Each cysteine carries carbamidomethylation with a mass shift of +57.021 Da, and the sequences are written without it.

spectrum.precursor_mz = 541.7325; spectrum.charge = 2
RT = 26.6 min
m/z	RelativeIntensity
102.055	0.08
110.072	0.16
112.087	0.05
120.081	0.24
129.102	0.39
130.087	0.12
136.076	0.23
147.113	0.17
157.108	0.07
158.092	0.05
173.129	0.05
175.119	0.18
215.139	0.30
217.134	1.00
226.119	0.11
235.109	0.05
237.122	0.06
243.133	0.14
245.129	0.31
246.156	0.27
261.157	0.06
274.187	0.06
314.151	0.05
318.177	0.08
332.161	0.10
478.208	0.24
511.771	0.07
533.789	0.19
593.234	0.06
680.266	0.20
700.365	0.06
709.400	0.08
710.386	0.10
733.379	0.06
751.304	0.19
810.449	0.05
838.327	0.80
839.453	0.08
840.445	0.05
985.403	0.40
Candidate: PFSASDCGNK 99%
Modified residues: only the fixed ones
Molecular formula: C44H67N13O17S
Precursor mass error: +0.5 ppm
Share of listed intensity explained: 64%
Bond coverage: 9 of 9
Source protein: Ferric-chelate reductase 1 (FRRS1, Q6ZNA5)
Organism: Homo sapiens
Precursor neutral mass: 1081.450 Da
Order not fixed by the main ion series: none
Fragment assignments: 217.134 [a(2)+] | 838.327 [y(8)+] | 985.403 [y(9)+] | 129.102 [y(1)-H2O+] | 245.129 [b(2)+] | 478.208 [y(4)+] | 120.081 [immonium F] | 680.266 [y(6)+] | 751.304 [y(7)+] | 147.113 [y(1)+] | 130.087 [y(1)-NH3+] | 332.161 [b(3)+] | 318.177 [y(3)+] | 593.234 [y(5)+] | 261.157 [y(2)+] | 314.151 [b(3)-H2O+] | 235.109 [int FS]

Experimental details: The material is from Homo sapiens. The sample: material: cell line; strain: A2780. Protein digestion was performed with trypsin. These are HCD spectra.